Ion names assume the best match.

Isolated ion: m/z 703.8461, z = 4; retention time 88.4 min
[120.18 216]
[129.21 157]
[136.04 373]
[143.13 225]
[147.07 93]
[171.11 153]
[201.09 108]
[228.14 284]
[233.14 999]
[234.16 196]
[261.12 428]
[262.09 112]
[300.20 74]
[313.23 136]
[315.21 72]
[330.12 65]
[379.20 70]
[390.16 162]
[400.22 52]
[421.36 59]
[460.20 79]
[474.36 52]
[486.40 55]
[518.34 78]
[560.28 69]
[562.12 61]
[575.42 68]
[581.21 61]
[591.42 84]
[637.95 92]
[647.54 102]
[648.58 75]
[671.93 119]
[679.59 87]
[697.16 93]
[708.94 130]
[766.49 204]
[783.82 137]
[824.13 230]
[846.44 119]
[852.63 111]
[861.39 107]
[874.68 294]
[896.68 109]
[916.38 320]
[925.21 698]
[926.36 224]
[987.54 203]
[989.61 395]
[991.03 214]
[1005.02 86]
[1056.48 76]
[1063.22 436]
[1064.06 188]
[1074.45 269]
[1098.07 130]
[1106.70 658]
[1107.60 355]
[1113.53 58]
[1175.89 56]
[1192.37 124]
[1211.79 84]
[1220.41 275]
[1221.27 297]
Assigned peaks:
y1 +K 147.07
y3 +WG 390.16
y4 +Q 518.34
y5 +E 647.54
y12 2+ 766.49
y13 2+ +D 824.13
y14 2+ +T 874.68
y15 2+ +T 925.21
y16 2+ +E 989.61
y17 2+ +F 1063.22
y18 2+ +S 1106.70
y21 2+ +GGL 1220.41
b2 +LF 261.12
a2 233.14
a5 460.20
y11 2+ or y17 3+ 708.94
imm(F) 120.18
Top hit: LFIGGLSFETTDDSLREHFEQWGK
Estimated probability: 0.99
Chemical formula: C128H186N32O40; Monoisotopic mass: 2811.3504 Da; Bonds covered: 13 of 23; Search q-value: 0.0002; Precursor neutral mass: 2811.355 Da

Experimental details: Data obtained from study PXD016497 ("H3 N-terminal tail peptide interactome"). Organism of origin: Xenopus laevis. Recorded for this sample: material: egg extract; extract: biotinylated H3.3 N-terminal tail peptide pull-down, streptavidin beads. Protein cleavage by trypsin. Acquired on Orbitrap Fusion with HCD. MS2 resolution: low (0.5 m/z tolerance).